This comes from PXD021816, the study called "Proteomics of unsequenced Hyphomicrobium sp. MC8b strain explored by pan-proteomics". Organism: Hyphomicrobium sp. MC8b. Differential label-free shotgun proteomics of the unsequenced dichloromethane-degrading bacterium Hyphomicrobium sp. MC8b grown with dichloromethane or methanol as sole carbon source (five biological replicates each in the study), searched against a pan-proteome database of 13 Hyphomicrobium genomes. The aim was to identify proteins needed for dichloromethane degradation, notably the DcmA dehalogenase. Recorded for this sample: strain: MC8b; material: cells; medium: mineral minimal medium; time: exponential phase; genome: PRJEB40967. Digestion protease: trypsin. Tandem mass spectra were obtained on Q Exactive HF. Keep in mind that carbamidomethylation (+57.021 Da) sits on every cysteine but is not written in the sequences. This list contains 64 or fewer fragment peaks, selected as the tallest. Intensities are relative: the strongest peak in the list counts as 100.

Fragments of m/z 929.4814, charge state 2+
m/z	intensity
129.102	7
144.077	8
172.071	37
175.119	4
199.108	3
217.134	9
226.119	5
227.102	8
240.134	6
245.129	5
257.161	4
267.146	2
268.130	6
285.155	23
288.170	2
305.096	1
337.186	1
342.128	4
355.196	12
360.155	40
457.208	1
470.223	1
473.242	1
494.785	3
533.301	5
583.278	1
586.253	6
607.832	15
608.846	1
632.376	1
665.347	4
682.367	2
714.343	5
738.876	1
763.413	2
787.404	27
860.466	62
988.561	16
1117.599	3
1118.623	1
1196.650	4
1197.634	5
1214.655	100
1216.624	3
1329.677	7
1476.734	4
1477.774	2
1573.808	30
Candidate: NGIPFDPEKPMVTSGIR 0.99
Modifications: none | Chemical formula: C82H132N22O25S | Theoretical neutral mass: 1856.9455 Da | Share of listed intensity explained: 94% | Cleavages seen: 12 of 16 | Observed mass: 1856.948 Da
Ion assignments:
y1 175.119
y5 533.301
y6 632.376
y7 763.413
y8 860.466
y9 988.561
y9^2 494.785
y10 1117.599
y11 1214.655
y11^2 607.832
y12 1329.677
y12^2 665.347
y13 1476.734
y13^2 738.876
y14 1573.808
y14^2 787.404
b2 172.071
b3 285.155
y11-H2O 1196.650
y11-NH3 1197.634
b3-H2O 267.146
b3-NH3 268.130
a2 144.077
a3 257.161
internal PE-CO 199.108
internal PF-CO 217.134
internal PE 227.102
internal PF 245.129
internal PEK-H2O 337.186
internal DPE 342.128
internal PEK 355.196
internal PFD 360.155
internal PFDP 457.208
internal DPEK 470.223
internal IPFD 473.242
internal PFDPE 586.253
internal PFDPEK 714.343